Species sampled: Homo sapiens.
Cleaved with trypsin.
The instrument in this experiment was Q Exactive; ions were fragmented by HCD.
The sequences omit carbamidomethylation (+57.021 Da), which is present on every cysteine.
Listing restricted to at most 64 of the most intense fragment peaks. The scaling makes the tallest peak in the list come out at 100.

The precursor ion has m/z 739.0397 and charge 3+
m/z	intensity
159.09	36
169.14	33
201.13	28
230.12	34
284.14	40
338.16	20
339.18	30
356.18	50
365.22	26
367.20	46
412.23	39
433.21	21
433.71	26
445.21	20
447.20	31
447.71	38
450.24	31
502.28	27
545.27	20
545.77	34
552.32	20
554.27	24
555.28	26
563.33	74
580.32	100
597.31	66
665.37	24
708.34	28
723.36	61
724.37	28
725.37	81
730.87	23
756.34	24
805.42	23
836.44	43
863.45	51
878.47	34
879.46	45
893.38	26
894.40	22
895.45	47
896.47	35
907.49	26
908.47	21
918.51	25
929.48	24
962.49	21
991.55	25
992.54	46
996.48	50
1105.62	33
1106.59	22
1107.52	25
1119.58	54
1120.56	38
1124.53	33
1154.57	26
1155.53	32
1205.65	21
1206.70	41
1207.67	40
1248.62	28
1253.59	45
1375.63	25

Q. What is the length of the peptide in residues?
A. 20 amino acid residues.

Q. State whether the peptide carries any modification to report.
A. No, there is none to report.

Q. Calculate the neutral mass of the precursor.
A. 2214.097 Da, i.e. (m/z − 1.00728) × 3.

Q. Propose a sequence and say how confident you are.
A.
1) PVSGAPAPWVEQCICPVGYK [firm]

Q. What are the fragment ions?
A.
m/z 159.09: imm W
m/z 169.14: a2
m/z 367.20: y3
m/z 412.23: b5
m/z 552.32: a7
m/z 554.27: y9-NH3++
m/z 563.33: y5
m/z 580.32: b7
m/z 723.36: y6
m/z 836.44: y7
m/z 863.45: b9
m/z 996.48: y8
m/z 1107.52: y9-NH3
m/z 1124.53: y9
m/z 1253.59: y10

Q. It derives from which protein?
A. Laminin subunit gamma-2 (LAMC2, Q13753), residues 370 to 389.

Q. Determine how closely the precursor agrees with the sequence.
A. Theory gives m/z 739.0273; the error is then +16.7 ppm.